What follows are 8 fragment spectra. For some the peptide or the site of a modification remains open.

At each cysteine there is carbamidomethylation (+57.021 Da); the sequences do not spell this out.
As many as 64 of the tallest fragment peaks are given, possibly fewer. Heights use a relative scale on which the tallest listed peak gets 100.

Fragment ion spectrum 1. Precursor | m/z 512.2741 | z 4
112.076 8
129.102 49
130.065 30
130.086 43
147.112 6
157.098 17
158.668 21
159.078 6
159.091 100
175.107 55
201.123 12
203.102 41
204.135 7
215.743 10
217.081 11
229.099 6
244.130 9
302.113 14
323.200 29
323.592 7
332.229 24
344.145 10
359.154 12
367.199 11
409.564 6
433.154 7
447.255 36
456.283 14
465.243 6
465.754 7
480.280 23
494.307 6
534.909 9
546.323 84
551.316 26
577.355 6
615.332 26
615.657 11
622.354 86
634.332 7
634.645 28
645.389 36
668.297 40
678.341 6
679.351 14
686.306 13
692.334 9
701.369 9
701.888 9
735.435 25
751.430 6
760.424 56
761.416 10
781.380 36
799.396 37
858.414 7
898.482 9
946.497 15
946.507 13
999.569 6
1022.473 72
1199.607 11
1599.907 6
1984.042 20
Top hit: TTDDIVKVEVWDVVDKGK, very strong
PTMs: none; Theoretical neutral mass: 2045.0681 Da; Cleavages seen: 10 of 17
Fragment annotation: y1-H2O (129.10), y1-NH3 (130.09), y1 (147.11), imm(W) (159.09), a2 (175.11), b2 (203.10), y2 (204.14), int(TD) (217.08), int(DK) (244.13), int(WD) (302.11), y6^2 (323.20), y3 (332.23), int(DDI) (344.15), b4 (433.15), y4 (447.26), int(DIVK) (456.28), y8-NH3^2 (465.24), y5 (546.32), y16^3 (615.33), y6 (645.39), b12-H2O^2 (692.33), y7 (760.42), y8 (946.50)

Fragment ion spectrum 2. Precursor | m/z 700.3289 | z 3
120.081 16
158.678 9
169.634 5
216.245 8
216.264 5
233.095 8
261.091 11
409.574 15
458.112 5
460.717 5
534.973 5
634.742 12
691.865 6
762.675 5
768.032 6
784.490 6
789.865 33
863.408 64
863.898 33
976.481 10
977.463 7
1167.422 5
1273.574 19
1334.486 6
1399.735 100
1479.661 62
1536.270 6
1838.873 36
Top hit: EMIFVGRDDCELMLQSR, strong
PTMs: only the fixed ones; Theoretical neutral mass: 2097.9646 Da; Cleavages seen: 4 of 16
Fragment annotation: imm(F) (120.08), a2 (233.10), b2 (261.09), y13^2 (789.87), y14^2 (863.41), y16-H2O^2 (976.48), y12 (1479.66), y15 (1838.87)

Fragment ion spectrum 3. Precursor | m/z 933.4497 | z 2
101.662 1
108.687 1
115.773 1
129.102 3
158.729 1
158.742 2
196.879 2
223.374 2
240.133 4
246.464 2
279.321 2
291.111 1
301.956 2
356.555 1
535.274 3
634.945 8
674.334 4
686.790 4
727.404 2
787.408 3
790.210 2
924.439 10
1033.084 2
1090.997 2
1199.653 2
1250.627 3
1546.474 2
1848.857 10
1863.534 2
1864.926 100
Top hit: EKGDWSQFTLWQQGR, weak
Fragment annotation: b2-H2O (240.13), y5 (674.33), y6 (787.41), prec-H2O^2 (924.44), y10 (1250.63)

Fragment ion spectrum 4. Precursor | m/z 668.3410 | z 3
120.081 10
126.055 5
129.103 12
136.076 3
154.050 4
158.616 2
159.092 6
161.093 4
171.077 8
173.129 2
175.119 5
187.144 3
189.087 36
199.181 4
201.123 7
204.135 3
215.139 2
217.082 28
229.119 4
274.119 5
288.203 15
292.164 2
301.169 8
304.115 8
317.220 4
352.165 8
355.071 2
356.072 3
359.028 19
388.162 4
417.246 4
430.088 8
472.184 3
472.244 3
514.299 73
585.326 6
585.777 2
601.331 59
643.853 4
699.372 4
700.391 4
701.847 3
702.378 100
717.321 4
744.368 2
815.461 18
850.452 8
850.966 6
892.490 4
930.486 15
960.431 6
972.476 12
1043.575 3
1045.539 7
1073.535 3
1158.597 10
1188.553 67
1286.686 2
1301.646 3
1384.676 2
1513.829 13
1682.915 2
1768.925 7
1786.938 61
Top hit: SESWNLKDLDITSPELR, very strong
PTMs: none; Theoretical neutral mass: 2002.0007 Da; Cleavages seen: 15 of 16
Fragment annotation: imm(W) (159.09), y1 (175.12), int(IT-CO) (187.14), a2 (189.09), int(DL-CO) (201.12), int(IT) (215.14), b2 (217.08), int(DL) (229.12), int(SW) (274.12), y2 (288.20), y5-H2O^2 (292.16), y5^2 (301.17), b3 (304.12), int(SWN) (388.16), y3 (417.25), b4-H2O (472.18), int(KDLD) (472.24), y4 (514.30), b10-H2O^2 (585.78), y5 (601.33), y11^2 (643.85), y12^2 (700.39), b12^2 (701.85), y6 (702.38), b6 (717.32), y7 (815.46), y14^2 (850.45), y8 (930.49), y9 (1043.58), a9 (1045.54), b9 (1073.54), y10 (1158.60), b10 (1188.55), y11 (1286.69), b11 (1301.65), b12-H2O (1384.68), y13 (1513.83), y15-H2O (1768.93), y15 (1786.94)

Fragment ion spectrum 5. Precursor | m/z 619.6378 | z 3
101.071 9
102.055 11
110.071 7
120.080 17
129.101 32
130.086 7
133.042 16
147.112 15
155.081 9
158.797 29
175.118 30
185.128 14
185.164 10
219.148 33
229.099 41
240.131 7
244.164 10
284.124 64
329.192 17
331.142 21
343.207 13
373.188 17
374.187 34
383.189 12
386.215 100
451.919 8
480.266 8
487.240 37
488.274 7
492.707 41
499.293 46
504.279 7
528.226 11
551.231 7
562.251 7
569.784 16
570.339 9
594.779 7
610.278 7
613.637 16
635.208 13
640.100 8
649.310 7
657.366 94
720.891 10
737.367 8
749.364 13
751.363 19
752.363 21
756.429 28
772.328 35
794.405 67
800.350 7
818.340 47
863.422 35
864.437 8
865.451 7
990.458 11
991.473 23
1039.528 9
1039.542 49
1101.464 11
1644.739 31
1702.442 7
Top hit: TDKDTEQPGEVSALGPGR, strong
PTMs: none; Theoretical neutral mass: 1855.8912 Da; Cleavages seen: 8 of 17
Fragment annotation: imm(Q) (101.07), imm(E) (102.06), y1 (175.12), int(PGE) (284.12), y3 (329.19), int(PGEV) (383.19), y4 (386.22), y5 (499.29), b10^2 (551.23), y6 (570.34), prec-H2O^3 (613.64), y7 (657.37), y8 (756.43), b7-H2O (800.35), b7 (818.34), y11 (1039.54), b10 (1101.46)

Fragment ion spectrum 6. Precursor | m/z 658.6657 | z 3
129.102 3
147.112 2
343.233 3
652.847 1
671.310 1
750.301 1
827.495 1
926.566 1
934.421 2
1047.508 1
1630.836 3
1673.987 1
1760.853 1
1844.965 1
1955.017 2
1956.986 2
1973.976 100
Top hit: GRDQVDQLRTELMQER, weak
Fragment annotation: b6 (671.31), y14 (1760.85), prec (1973.98)

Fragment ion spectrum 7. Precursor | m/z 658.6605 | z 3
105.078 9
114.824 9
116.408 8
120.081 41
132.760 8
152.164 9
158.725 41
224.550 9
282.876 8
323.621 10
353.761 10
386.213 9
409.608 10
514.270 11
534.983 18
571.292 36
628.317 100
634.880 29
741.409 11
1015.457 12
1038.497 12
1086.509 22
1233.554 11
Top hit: ERTAADELEAFLGGGAPGGR, strong
PTMs: none; Theoretical neutral mass: 1972.9603 Da; Cleavages seen: 7 of 19
Fragment annotation: imm(F) (120.08), y4 (386.21), y6 (514.27), y7 (571.29), y8 (628.32), y9 (741.41), b9 (1015.46), b10 (1086.51), b11 (1233.55)

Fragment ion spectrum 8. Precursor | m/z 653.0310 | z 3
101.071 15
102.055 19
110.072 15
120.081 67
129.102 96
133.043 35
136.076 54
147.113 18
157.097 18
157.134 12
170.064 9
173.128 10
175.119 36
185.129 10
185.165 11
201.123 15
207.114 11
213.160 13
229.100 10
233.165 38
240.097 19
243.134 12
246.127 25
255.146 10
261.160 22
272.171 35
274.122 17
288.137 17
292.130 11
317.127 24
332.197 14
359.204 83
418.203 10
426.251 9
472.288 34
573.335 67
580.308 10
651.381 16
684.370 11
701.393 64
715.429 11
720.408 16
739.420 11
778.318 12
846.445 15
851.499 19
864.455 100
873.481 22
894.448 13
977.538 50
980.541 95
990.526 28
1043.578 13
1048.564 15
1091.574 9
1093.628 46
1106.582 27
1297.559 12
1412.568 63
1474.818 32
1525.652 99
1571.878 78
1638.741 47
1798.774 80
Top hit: KQSPPLSLEIYQTLSPR, very strong
PTMs: none; Theoretical neutral mass: 1956.0680 Da; Cleavages seen: 10 of 16
Fragment annotation: imm(Q) (101.07), imm(E) (102.06), b2-H2O^2 (120.08), imm(Y) (136.08), int(LS-CO) (173.13), y1 (175.12), int(LS) (201.12), int(LE) (243.13), y2-NH3 (255.15), y2 (272.17), int(YQ) (292.13), y3 (359.20), b8^2 (426.25), y4 (472.29), y5 (573.34), b6 (651.38), y6-NH3 (684.37), y6 (701.39), b7-H2O (720.41), y7-H2O (846.45), b8 (851.50), y7 (864.46), y8 (977.54), b9 (980.54), b10 (1093.63), y9 (1106.58)

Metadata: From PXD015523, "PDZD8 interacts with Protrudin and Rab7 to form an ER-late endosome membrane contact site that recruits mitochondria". Taxonomy: Homo sapiens. Enzyme: trypsin. Mass spectrometer: Q Exactive Plus. Fragments with a clear isotope pattern were recalculated as singly charged ions.